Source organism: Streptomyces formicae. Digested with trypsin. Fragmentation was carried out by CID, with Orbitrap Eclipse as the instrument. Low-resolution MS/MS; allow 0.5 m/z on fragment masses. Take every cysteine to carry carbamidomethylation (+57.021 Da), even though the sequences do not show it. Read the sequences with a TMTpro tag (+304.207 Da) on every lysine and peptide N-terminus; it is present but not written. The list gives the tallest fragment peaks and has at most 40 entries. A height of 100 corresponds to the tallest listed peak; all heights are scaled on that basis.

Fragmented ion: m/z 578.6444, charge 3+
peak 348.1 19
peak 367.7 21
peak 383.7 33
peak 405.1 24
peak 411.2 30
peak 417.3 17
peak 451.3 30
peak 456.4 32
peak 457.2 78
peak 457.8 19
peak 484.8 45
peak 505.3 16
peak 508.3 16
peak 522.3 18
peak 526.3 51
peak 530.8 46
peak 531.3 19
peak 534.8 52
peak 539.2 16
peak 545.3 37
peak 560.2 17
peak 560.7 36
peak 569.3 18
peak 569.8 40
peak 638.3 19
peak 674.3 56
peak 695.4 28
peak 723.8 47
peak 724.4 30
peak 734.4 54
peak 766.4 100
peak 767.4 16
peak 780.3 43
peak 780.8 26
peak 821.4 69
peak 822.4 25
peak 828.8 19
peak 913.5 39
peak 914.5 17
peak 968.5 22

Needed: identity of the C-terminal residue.
Arginine, written R.

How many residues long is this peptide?
It contains 12 residues.

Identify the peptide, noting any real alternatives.
AYVGAFFEQELR (firm)

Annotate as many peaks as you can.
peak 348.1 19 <n/a>
peak 367.7 21 <n/a>
peak 383.7 33 <n/a>
peak 405.1 24 <n/a>
peak 411.2 30 <y6++>
peak 417.3 17 <y3>
peak 451.3 30 <n/a>
peak 456.4 32 <n/a>
peak 457.2 78 <b6++>
peak 457.8 19 <n/a>
peak 484.8 45 <y7++>
peak 505.3 16 <n/a>
peak 508.3 16 <n/a>
peak 522.3 18 <n/a>
peak 526.3 51 <n/a>
peak 530.8 46 <b7++>
peak 531.3 19 <n/a>
peak 534.8 52 <n/a>
peak 539.2 16 <b2>
peak 545.3 37 <y4>
peak 560.2 17 <n/a>
peak 560.7 36 <n/a>
peak 569.3 18 <n/a>
peak 569.8 40 <n/a>
peak 638.3 19 <b3>
peak 674.3 56 <y5>
peak 695.4 28 <b4>
peak 723.8 47 <b10++>
peak 724.4 30 <n/a>
peak 734.4 54 <n/a>
peak 766.4 100 <b5>
peak 767.4 16 <b5 iso1>
peak 780.3 43 <b11++>
peak 780.8 26 <n/a>
peak 821.4 69 <y6>
peak 822.4 25 <y6 iso1>
peak 828.8 19 <n/a>
peak 913.5 39 <b6>
peak 914.5 17 <b6 iso1>
peak 968.5 22 <y7>

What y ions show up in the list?
y3, y4, y5, y6 and y7.

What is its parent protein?
Lipase (Secreted protein) (KY5_0236, A0A291Q182), residues 367 to 378.

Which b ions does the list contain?
b2, b3, b4, b5, b6, b7, b10 and b11.

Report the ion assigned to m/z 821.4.
You are looking at y6 at m/z 821.4, which corresponds to the last 6 residues (FEQELR), charge 1+.